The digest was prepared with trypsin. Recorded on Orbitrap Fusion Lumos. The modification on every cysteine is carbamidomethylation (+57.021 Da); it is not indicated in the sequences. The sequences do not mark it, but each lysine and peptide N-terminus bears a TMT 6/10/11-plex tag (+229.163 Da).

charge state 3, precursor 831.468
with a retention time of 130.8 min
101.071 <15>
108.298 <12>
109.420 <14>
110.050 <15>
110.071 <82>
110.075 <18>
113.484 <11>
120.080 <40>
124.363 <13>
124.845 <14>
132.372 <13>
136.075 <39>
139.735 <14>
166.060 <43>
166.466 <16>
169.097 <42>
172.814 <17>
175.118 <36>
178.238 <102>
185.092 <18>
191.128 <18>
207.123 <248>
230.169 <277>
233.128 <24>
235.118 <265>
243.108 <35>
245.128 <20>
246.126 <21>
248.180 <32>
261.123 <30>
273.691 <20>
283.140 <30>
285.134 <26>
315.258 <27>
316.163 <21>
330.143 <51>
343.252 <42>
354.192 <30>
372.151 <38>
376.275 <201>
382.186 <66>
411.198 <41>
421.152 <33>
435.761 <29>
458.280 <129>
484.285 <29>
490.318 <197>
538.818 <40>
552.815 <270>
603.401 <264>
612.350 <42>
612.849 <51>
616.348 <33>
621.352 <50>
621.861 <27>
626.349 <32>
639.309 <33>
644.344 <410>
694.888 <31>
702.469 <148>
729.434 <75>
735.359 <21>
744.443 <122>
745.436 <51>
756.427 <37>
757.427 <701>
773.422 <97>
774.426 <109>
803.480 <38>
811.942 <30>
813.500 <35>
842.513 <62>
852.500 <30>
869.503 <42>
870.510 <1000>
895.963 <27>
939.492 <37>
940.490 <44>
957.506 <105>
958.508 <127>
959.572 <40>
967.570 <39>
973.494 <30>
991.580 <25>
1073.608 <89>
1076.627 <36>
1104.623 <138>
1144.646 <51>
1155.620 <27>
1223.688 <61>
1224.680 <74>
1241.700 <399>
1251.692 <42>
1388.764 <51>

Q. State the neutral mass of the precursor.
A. In daltons, 2491.382, from (m/z − 1.00728) × 3.

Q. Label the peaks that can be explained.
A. {"376.275": "y(1)", "490.318": "y(2)", "603.401": "y(3)", "702.469": "y(4)", "959.572": "y(6)", "1073.608": "y(7)", "1144.646": "y(8)", "1241.700": "y(9)", "621.352": "y(9)^2", "1388.764": "y(10)", "694.888": "y(10)^2", "811.942": "y(12)^2", "343.252": "b(1)", "458.280": "b(2)", "644.344": "b(4)", "757.427": "b(5)", "870.510": "b(6)", "967.570": "b(7)", "1104.623": "b(8)", "552.815": "b(8)^2", "1251.692": "b(9)", "626.349": "b(9)^2", "895.963": "b(14)^2", "813.500": "y(5)-H2O", "1223.688": "y(9)-H2O", "1224.680": "y(9)-NH3", "612.350": "y(9)-H2O^2", "852.500": "b(6)-H2O", "315.258": "a(1)", "616.348": "a(4)", "729.434": "a(5)", "842.513": "a(6)", "1076.627": "a(8)", "169.097": "internal-PA", "207.123": "internal-PH-CO", "235.118": "internal-PH", "243.108": "internal-NQ", "245.128": "internal-FP", "283.140": "internal-PAN", "285.134": "internal-HF", "316.163": "internal-FPA", "372.151": "internal-NQE", "382.186": "internal-PHF", "411.198": "internal-PANQ", "639.309": "internal-PANQEV", "101.071": "Q immonium", "110.071": "H immonium", "120.080": "F immonium", "230.169": "tag ion", "612.849": "y(9)-H2O^2 isotope"}

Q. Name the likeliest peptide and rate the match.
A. LDGEIIPHFPANQEVLNK - 99%

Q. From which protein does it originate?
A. Adenylosuccinate synthetase isozyme 2 (ADSS2, A0ABI7WL55), residues 380 to 397.

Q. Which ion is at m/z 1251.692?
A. That peak, m/z 1251.692, is b(9): the first 9 residues (LDGEIIPHF), charge 1+.

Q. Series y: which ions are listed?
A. y1, y2, y3, y4, y6, y7, y8, y9, y10 and y12.

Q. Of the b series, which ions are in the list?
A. b1, b2, b4, b5, b6, b7, b8, b9 and b14.